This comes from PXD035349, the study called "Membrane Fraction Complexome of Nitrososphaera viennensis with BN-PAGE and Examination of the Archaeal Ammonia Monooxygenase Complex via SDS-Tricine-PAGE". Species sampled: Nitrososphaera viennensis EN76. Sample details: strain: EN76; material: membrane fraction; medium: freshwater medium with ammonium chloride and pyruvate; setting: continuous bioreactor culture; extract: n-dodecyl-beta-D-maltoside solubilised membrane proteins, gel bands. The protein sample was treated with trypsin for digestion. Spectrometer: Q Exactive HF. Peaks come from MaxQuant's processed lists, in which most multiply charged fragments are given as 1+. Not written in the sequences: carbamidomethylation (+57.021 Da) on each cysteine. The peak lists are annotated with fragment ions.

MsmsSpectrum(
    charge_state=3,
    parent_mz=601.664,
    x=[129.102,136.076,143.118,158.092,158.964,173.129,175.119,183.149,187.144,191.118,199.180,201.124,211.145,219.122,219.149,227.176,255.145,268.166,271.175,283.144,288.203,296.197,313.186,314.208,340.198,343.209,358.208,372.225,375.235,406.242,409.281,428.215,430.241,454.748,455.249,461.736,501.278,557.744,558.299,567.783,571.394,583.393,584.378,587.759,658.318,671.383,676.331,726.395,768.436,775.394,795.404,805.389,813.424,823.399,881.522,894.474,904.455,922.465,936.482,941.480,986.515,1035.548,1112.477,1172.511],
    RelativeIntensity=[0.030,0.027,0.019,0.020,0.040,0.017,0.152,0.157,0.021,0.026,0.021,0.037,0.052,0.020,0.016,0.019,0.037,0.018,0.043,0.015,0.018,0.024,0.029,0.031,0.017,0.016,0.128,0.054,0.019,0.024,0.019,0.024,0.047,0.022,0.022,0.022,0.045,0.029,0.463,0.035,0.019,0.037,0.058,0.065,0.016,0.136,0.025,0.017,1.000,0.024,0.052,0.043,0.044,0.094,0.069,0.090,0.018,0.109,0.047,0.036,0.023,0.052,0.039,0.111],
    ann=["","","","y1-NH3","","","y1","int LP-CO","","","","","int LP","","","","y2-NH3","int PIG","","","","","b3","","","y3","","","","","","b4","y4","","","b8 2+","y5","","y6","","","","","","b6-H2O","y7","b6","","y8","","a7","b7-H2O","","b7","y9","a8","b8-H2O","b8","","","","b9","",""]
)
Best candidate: PSKDFTFVLPIGASAPR (confidence 0.99)
Modifications: none; Chemical formula: C84H131N21O23; Calculated mass: 1801.9727 Da; Backbone bonds with an ion: 12 of 16; Protein: Uncharacterized protein (NVIE_016740, A0A060HS03); Protein positions: 1072-1088; Residues the ladder does not order: P1-K3, F5-T6, A15-P16